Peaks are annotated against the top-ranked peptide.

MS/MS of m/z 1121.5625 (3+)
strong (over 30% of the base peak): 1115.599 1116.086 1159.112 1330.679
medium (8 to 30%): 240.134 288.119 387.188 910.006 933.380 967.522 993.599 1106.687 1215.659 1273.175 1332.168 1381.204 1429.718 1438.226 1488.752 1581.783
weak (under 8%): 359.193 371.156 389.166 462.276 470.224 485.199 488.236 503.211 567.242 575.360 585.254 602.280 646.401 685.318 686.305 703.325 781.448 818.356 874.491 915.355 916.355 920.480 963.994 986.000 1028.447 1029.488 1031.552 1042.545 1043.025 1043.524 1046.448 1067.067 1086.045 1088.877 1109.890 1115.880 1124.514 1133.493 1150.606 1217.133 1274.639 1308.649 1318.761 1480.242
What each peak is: 462.276: y4 | 575.360: y5 +L | 646.401: y6 +A | 993.599: y9 +PLH | 1106.687: y10 +I | 1318.761: y12 +PD | 781.448: y14²⁺ +SR | 874.491: y15²⁺ +W | 910.006: y16²⁺ +A | 967.522: y17²⁺ +D | 1031.552: y18²⁺ +Q | 1067.067: y19²⁺ +A | 1115.599: y20²⁺ +P | 1159.112: y21²⁺ +S | 1215.659: y22²⁺ +L | 1273.175: y23²⁺ +D | 1330.679: y24²⁺ +D | 1381.204: y25²⁺ +T | 1438.226: y26²⁺ +N | 1488.752: y27²⁺ +T | 1581.783: y29²⁺ +GE | 387.188: b4 | 488.236: b5 +T | 602.280: b6 +N | 703.325: b7 +T | 818.356: b8 +D | 933.380: b9 +D | 1133.493: b11 +LS | 1150.606: y21-NH3²⁺ | 1429.718: y26-NH3²⁺ | 1480.242: y27-NH3²⁺ | 240.134: b3-H2O | 470.224: b5-H2O | 585.254: b6-NH3 | 685.318: b7-H2O | 686.305: b7-NH3 | 916.355: b9-NH3 | 1028.447: b10-H2O | 359.193: a4 | 1115.880: precursor-NH3³⁺ | 288.119: int(TGE) | 389.166: int(TGET) | 1116.086: y20²⁺ M+1
Candidates, best first: {"VTGETNTDDLSPAQDAWSRPDIPLHALAMLK": "firm, 99%"}
PTMs: none
Precursor error: +1.3 ppm
Matched intensity: 86%
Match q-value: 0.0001
Neutral mass: 3361.666 Da

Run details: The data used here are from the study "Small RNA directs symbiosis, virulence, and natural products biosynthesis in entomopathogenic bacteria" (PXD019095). Organism of origin: Photorhabdus laumondii. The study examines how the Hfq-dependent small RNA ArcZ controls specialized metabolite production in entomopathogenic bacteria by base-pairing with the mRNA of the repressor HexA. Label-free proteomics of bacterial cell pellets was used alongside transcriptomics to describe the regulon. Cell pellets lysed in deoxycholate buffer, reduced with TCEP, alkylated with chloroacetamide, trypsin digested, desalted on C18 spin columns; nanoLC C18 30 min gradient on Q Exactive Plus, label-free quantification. Enzyme: trypsin.